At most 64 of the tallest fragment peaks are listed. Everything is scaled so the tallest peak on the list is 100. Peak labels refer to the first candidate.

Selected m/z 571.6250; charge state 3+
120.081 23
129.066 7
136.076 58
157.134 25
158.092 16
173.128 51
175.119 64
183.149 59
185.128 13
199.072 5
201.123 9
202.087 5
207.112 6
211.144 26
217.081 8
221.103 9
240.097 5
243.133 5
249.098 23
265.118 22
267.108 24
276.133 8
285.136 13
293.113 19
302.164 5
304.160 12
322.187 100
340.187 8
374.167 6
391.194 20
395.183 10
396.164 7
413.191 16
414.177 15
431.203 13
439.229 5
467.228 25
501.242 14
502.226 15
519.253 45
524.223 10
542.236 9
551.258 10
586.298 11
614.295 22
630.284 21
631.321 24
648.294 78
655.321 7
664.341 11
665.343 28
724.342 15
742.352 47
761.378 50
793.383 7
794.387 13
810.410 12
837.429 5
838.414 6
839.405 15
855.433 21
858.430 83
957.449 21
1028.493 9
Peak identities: y1 175.119, y2 304.160, y3 391.194, y4 519.253, y5 648.294, y6 761.378, y7 858.430, b2 201.123, b4 467.228, b5 614.295, b6 742.352, b7 855.433, y1-NH3 158.092, y3-NH3 374.167, y4-H2O 501.242, y4-NH3 502.226, y5-H2O 630.284, b6-H2O 724.342, b7-H2O 837.429, b7-NH3 838.414, a2 173.128, a4 439.229, a5 586.298, internal LP-CO 183.149, internal SE-H2O 199.072, internal LP 211.144, internal SE 217.081, internal IE 243.133, internal EH-H2O 249.098, internal EH 267.108, internal FQ 276.133, internal HF 285.136, internal PLE 340.187, internal EHF-H2O 396.164, internal HFQ 413.191, internal EHF 414.177, internal EHFQ 542.236, imm(F) 120.081
Best match: SIEHFQLPLEQSER
Probability correct: 0.99
Next best: n/a
Modifications: none; Chemical formula: C75H117N21O25; Precursor error: +0.1 ppm; Bonds covered: 11 of 13; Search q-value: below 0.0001; Protein: Ribosomal RNA small subunit methyltransferase G (rsmG, A0A0B6AFV0); Protein positions: 197-210; Species: Priestia megaterium; Neutral mass: 1711.853 Da

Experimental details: Species: Priestia megaterium NBRC 15308 = ATCC 14581. The study examines the expression of two isoleucyl-tRNA synthetase genes (ileS1, constitutive; ileS2, stress-induced and conferring mupirocin resistance) in Priestia megaterium. Cells were grown under control conditions and with mupirocin, and their proteomes were analysed. The sample: strain: NBRC 15308 (ATCC 14581). Protein cleavage by trypsin. MS/MS acquired on Q Exactive.